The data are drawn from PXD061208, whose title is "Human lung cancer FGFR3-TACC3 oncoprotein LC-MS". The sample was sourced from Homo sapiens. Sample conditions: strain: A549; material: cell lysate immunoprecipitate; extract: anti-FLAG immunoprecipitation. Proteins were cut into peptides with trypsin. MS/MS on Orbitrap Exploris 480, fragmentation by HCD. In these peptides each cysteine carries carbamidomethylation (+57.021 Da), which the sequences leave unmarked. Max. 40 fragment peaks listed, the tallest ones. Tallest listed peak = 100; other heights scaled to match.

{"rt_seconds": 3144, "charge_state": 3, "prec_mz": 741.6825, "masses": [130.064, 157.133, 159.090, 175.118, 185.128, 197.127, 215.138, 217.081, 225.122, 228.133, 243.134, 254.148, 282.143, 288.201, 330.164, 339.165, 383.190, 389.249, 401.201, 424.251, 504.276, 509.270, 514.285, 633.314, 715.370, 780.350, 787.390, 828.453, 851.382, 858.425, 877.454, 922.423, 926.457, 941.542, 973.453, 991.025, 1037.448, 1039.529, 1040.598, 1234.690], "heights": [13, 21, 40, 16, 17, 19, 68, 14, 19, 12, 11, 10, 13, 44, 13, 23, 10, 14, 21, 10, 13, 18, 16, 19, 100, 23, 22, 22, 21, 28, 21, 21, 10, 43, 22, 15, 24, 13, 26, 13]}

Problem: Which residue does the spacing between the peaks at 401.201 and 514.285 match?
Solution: The interval measures 113.084 and matches leucine or isoleucine (L/I), residue mass 113.084.

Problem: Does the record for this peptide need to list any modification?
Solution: Yes, report oxidation on M14.

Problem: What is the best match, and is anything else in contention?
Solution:
#1 LASEILMQNWDAAM[Oxidation]EDLTR [99%]

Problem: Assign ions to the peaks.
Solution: imm. W at 159.090, y8-64 at 858.425, y9 at 1037.448, y6 at 780.350, y9-64 at 973.453, y7-64 at 787.390, y8 at 922.423, a2 at 157.133, y7 at 851.382, b4 at 401.201, y5 at 633.314, b2 at 185.128, y1 at 175.118, b5 at 514.285, y3 at 389.249, y4 at 504.276, int(SEI) at 330.164, b3-18 at 254.148, b4-18 at 383.190
Likely interfering peptide: ELGGLGMLSMGHVLIPQSDLR, 3+, precursor 741.72. Ions: b2 at 243.134, y2 at 288.201, y6 at 715.370, y7 at 828.453, y9 at 1040.598, y11 at 1234.690